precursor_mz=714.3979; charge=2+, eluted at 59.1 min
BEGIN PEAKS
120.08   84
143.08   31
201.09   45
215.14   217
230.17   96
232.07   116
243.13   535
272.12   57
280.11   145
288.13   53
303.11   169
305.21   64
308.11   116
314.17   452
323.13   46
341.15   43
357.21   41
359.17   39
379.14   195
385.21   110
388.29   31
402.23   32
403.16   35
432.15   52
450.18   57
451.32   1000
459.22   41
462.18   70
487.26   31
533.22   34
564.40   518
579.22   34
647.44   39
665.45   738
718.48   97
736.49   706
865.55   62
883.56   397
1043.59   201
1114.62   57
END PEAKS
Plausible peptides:
* IEAAC(+57.02)FATIK(+304.21) (confidence 99%)
Modifications: carbamidomethylation on C5 and a TMTpro tag on K10
Chemical formula: C58[13C]7H107N13[15N]2O18S
Monoisotopic mass: 1426.7815 Da
Mass error: -0.2 ppm
Share of listed intensity explained: 92%
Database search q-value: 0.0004
Protein: Isocitrate dehydrogenase [NAD] subunit alpha, mitochondrial (Idh3a, Q99NA5)
Position in protein: 327-336
Precursor neutral mass: 1426.781 Da
Residues whose order the peaks leave open: I1-E2
Ions assigned: 120.08 F immonium | 143.08 int AA | 201.09 int EA | 215.14 a2 | 232.07 int AC(+57.02) | 243.13 b2 | 272.12 int EAA | 280.11 int C(+57.02)F-CO | 303.11 int AAC(+57.02) | 305.21 tag ion | 308.11 int C(+57.02)F | 314.17 b3 | 357.21 a4 | 379.14 int AC(+57.02)F | 385.21 b4 | 432.15 int EAAC(+57.02) | 450.18 int AAC(+57.02)F | 451.32 y1 | 564.40 y2 | 647.44 y3-H2O | 665.45 y3 | 718.48 y4-H2O | 736.49 y4 | 865.55 y5-H2O | 883.56 y5 | 1043.59 y6 | 1114.62 y7

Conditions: This one is from Rattus norvegicus. Sample details: material: hippocampus; time: young adult (8 weeks old at start); tmt mix: ethanol gavage and water gavage rats; fraction: 23. Protease used: trypsin. Instrument | Q Exactive HF.